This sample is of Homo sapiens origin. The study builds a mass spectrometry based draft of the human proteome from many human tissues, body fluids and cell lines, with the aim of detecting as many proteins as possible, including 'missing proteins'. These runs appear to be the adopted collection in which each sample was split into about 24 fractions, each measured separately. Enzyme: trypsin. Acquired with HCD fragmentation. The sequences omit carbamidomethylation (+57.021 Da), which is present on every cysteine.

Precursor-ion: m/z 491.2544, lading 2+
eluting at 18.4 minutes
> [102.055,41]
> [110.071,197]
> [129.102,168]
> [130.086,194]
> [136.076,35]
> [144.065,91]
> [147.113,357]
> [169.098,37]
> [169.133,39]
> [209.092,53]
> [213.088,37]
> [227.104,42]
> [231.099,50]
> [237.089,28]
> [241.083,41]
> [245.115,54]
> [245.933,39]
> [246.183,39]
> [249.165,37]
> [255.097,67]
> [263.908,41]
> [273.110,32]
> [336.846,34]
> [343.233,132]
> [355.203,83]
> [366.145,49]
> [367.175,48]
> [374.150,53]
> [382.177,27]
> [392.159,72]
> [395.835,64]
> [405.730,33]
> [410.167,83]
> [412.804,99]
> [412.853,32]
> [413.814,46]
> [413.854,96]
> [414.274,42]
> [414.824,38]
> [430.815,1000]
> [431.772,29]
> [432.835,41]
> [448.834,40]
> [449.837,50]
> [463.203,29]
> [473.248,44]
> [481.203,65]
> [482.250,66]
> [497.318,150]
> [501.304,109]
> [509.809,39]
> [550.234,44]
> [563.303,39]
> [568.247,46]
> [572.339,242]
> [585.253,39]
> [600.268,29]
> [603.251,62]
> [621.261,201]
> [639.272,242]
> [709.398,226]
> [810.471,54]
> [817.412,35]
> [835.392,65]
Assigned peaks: 102.055 = Imm-E, 110.071 = Imm-H, 129.102 = y1-18, 130.086 = y1-17, 144.065 = a1, 147.113 = y1, 169.098 = int. AP, 245.115 = a2, 246.183 = y2, 255.097 = b2-18, 273.110 = b2, 343.233 = y3, 355.203 = y7^2, 382.177 = a3, 392.159 = b3-18, 405.730 = y8^2, 410.167 = b3, 414.274 = y4, 481.203 = b4, 482.250 = prec-18^2, 501.304 = y5, 572.339 = y6, 621.261 = b6-18, 639.272 = b6, 709.398 = y7, 835.392 = b8
Likeliest peptide: (ac)-ETHASAPVK [99%]
Calculated monoisotopic mass: 980.4927 Da | Error: +1.6 ppm | Explained intensity: 52% | Cleavages seen: 8 of 8 | Source protein: Hexokinase-2 (HK2, P52789) | Organism: Homo sapiens | Measured neutral mass: 980.494 Da | Order not shown by the fragments: none